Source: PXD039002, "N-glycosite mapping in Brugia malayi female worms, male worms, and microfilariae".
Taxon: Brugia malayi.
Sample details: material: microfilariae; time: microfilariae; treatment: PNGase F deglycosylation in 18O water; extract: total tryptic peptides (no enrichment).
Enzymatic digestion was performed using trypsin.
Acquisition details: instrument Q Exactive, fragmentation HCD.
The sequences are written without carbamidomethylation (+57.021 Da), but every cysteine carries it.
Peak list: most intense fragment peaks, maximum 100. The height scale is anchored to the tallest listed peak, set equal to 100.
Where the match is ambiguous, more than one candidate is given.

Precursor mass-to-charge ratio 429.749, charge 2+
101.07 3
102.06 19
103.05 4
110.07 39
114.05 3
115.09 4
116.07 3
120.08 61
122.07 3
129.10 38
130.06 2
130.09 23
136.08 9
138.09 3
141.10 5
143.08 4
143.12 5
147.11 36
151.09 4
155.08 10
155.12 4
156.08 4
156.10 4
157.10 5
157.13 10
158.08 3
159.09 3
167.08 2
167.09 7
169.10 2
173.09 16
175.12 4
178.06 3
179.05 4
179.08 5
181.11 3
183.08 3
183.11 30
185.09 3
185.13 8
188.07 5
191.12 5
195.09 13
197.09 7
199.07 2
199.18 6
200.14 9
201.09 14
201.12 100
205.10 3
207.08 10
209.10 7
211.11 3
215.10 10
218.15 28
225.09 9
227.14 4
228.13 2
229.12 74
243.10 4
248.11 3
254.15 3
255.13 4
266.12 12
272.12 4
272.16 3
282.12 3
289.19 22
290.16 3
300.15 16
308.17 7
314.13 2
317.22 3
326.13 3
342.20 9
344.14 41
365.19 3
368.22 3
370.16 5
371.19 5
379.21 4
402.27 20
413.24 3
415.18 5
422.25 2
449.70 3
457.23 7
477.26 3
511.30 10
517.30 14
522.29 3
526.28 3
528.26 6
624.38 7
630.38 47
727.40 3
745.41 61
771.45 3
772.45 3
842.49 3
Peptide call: IDLDLAAK, 0.99
Modified residues: none
Formula: C38H67N9O13
Calculated mass: 857.4858 Da
Explained intensity: 54%
Bond coverage: 7 of 7
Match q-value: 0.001
Order not fixed by the main ion series: none
Fragment annotation: 201.12 a2, 229.12 b2, 745.41 y7, 630.38 y6, 344.14 internal DLD, 129.10 y1-H2O, 147.11 y1, 218.15 y2, 130.09 y1-NH3, 289.19 y3, 402.27 y4, 300.15 internal DLA, 517.30 y5, 157.13 internal LA-CO, 200.14 y2-H2O, 342.20 b3, 185.13 internal LA, 457.23 b4, 371.19 internal DLAA, 143.08 internal AA, 115.09 internal AA-CO, 413.24 internal LDLA, 727.40 y7-H2O, 211.11 b2-H2O, 272.16 y3-NH3